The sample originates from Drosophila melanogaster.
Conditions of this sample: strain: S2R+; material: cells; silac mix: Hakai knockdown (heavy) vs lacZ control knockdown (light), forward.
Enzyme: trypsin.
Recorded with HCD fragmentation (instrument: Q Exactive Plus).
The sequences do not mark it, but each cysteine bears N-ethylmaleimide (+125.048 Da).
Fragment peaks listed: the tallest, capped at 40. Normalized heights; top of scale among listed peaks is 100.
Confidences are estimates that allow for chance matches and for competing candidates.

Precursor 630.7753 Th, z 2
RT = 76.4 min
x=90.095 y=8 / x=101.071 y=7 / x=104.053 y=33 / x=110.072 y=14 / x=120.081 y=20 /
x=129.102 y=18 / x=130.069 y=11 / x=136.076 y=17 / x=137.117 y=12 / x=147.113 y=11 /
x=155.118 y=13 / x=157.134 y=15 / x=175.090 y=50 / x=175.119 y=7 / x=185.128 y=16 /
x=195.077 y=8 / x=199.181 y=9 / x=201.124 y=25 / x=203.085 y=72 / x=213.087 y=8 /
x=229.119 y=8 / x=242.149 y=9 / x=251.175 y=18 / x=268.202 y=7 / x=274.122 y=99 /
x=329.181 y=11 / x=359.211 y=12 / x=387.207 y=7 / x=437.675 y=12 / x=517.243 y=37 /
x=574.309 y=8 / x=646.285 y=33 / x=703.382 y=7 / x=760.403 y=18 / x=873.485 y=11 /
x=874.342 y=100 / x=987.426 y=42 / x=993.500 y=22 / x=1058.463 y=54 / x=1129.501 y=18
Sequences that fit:
1. MAALCEGMSGR(+10) (prob. 0.99)
Precursor error: +1.9 ppm; Share of listed intensity explained: 67%; Backbone bonds with an ion: 9 of 10; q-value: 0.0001; Source protein: ATPase family AAA domain-containing protein 3A homolog (bor, Q9VEX6); Location: 524-534; Organism: Drosophila melanogaster; Measured neutral mass: 1259.536 Da
Fragment annotation:
ion	m/z
y1+	185.128
y2+	242.149
y3+	329.181
y5+	517.243
y6+	646.285
y7+	874.342
y7++	437.675
y8+	987.426
y9+	1058.463
y10+	1129.501
b2+	203.085
b3+	274.122
b4+	387.207
a2+	175.090
a4+	359.211
Imm-M	104.053